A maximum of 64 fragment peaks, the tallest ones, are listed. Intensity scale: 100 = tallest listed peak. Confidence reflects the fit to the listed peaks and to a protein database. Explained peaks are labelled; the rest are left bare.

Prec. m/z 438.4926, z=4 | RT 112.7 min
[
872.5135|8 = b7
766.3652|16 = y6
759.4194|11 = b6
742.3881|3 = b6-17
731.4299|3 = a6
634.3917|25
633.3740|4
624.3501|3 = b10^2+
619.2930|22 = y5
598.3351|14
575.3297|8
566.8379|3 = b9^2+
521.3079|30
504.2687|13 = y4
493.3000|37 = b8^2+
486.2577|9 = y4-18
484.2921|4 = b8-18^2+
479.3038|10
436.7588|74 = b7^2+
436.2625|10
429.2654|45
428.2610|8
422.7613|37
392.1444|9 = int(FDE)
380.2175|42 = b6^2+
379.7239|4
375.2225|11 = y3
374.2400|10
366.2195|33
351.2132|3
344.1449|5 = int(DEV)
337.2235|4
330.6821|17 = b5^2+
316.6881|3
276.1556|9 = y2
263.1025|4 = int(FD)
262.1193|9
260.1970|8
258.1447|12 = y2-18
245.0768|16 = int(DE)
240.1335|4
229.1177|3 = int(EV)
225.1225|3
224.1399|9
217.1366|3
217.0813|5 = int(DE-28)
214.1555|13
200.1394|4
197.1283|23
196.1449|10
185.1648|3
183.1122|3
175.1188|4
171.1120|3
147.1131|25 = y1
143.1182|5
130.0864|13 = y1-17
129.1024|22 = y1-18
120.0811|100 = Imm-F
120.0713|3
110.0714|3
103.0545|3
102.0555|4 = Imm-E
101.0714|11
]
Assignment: RRPYSVILFDEVEK
Probability correct: 99%
Other possibilities: none close
Mods: none; Elemental formula: C80H127N21O23; Share of listed intensity explained: 57%; Stretches of unproven order: R1-S5

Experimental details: Protein digestion was performed with trypsin. The instrument in this experiment was Q Exactive.